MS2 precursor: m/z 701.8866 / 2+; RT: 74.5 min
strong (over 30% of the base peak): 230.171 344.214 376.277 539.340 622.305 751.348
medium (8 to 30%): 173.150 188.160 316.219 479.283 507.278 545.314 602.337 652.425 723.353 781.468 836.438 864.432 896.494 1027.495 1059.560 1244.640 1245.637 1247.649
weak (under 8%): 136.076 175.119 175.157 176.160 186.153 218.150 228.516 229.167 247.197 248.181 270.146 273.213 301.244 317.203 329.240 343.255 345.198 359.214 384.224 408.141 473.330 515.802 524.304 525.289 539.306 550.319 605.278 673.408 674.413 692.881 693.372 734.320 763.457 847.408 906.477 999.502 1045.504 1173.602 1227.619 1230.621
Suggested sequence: [+229.1629]-NYDEIYK[+229.1629]
Match probability: 99%
Calculated mass: 1401.7546 Da; Precursor mass error: +2.9 ppm; Intensity explained: 71%; Backbone bonds with an ion: 6 of 6; Species: Saccharomyces cerevisiae; Order taken from the database: none
Identified fragments: imm Y at 136.08, tag ion at 230.17, a1 at 316.22, b1 at 344.21, y1 at 376.28, int(YDE) at 408.14, a2 at 479.28, b2 at 507.28, y2 at 539.34, b3-17 at 605.28, b3 at 622.31, y3 at 652.43, precursor-18(2+) at 692.88, precursor-17(2+) at 693.37, a4 at 723.35, b4-17 at 734.32, b4 at 751.35, y4-18 at 763.46, y4 at 781.47, a5 at 836.44, b5-17 at 847.41, b5 at 864.43, y5 at 896.49, a6 at 999.50, b6 at 1027.50, y6 at 1059.56

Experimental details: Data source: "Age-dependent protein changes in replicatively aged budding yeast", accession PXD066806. The origin of the sample is Saccharomyces cerevisiae. The study asks which nuclear proteins change in abundance in the earliest stages of replicative aging in budding yeast. Nuclei from young daughter cells (about 0-2 generations) and moderately aged mother cells (about 6-7 generations) from mini-chemostat aging devices were compared by TMT proteomics, with 5 biological replicates per group multiplexed together. Cleaved with trypsin. The peptides were measured on Q Exactive.